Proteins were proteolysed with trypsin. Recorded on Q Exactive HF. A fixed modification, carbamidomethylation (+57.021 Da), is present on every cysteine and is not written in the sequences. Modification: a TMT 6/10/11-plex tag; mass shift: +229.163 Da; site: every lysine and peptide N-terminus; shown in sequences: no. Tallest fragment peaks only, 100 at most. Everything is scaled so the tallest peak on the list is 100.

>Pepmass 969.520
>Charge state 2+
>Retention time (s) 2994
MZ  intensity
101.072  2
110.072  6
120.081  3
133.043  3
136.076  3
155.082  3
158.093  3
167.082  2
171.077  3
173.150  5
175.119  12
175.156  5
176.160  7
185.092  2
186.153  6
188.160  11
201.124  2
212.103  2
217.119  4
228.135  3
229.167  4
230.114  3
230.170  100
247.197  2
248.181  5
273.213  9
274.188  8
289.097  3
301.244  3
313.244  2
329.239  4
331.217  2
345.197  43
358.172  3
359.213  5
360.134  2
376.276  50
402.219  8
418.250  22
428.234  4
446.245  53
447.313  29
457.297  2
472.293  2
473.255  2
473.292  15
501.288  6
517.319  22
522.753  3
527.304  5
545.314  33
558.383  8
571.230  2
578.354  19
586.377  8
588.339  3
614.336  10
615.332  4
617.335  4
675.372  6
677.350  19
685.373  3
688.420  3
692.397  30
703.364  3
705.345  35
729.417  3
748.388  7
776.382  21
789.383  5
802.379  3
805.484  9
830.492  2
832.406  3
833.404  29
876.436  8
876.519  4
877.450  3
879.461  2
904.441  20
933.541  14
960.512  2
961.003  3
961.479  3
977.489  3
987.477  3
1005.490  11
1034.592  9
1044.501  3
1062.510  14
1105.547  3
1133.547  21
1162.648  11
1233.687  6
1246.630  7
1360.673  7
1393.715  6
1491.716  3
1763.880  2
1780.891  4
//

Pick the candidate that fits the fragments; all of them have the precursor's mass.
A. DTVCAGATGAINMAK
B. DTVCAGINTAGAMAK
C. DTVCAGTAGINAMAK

It's A: DTVCAGATGAINMAK. Matched fragment ions of the b and y series: 24 for A, 15 for B and 19 for C.

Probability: 0.99
Peak identities: 133.043: imm(C(cam)), 201.124: int(TV), 212.103: int(GAT-H2O), 228.135: int(IN), 230.114: int(GAT), 230.170: intact tag, 289.097: int(CAG), 345.197: b1, 360.134: int(CAGA), 376.276: y1, 418.250: a2, 428.234: b2-H2O, 446.245: b2, 447.313: y2, 517.319: a3, 527.304: b3-H2O, 545.314: b3, 578.354: y3, 675.372: y4-NH3, 677.350: a4, 692.397: y4, 705.345: b4, 748.388: a5, 776.382: b5, 805.484: y5, 833.404: b6, 876.519: y6, 904.441: b7, 933.541: y7, 960.512: precursor-H2O++, 961.003: precursor-NH3++, 977.489: a8, 987.477: b8-H2O, 1005.490: b8, 1034.592: y8, 1044.501: b9-H2O, 1062.510: b9, 1105.547: a10, 1133.547: b10, 1162.648: y10, 1233.687: y11, 1246.630: b11, 1360.673: b12, 1393.715: y12, 1491.716: b13